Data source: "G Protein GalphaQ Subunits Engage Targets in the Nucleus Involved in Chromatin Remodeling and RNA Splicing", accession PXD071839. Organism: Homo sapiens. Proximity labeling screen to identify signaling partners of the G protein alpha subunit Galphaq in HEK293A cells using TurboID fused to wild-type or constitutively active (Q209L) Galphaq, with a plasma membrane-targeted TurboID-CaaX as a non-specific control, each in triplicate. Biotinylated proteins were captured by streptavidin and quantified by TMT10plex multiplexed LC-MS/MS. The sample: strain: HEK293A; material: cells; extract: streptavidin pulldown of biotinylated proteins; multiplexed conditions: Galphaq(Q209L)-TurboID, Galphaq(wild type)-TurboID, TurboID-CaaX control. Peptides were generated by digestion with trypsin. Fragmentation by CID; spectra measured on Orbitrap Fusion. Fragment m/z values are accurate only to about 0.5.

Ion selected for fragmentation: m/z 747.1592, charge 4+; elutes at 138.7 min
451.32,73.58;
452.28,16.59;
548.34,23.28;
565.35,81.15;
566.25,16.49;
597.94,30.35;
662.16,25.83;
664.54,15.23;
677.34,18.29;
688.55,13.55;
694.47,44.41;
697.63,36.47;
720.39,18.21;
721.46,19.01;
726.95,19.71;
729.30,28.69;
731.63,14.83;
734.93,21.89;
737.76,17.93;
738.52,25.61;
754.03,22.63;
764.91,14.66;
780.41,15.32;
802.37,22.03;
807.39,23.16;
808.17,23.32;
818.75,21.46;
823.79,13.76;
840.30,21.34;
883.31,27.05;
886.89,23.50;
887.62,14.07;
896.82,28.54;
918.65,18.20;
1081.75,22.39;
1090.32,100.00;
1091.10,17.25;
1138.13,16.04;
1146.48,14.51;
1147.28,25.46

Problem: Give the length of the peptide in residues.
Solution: It contains 21 residues.

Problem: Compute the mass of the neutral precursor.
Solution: 2984.608 Da, found by subtracting 1.00728 from the m/z and multiplying the difference by 4.

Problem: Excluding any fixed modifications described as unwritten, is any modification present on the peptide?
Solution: Yes, report a TMTpro tag on K7 and a TMTpro tag on K21.

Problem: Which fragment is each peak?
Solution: {"451.32": "y1 +K[+304.2071]", "565.35": "y2 +N", "694.47": "y3 +E", "807.39": "y4 +L", "597.94": "b8²⁺", "662.16": "b9²⁺ +Q", "697.63": "b10²⁺ +A", "754.03": "b11²⁺ +L", "818.75": "b12²⁺ +E", "883.31": "b13²⁺ +E", "918.65": "b14²⁺ +A", "1090.32": "b17²⁺ +NND", "1146.48": "b18²⁺ +L", "677.34": "y3-NH3", "887.62": "y13-H2O²⁺", "688.55": "b10-H2O²⁺", "452.28": "y1 isotope", "566.25": "y2 isotope"}

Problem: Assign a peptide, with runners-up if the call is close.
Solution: LASYLDK[+304.2071]VQALEEANNDLENK[+304.2071], 99%

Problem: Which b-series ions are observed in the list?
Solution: b8, b9, b10, b11, b12, b13, b14, b17 and b18.

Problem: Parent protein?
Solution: Keratin, type I cytoskeletal 9 (KRT9, P35527), residues 164 to 184.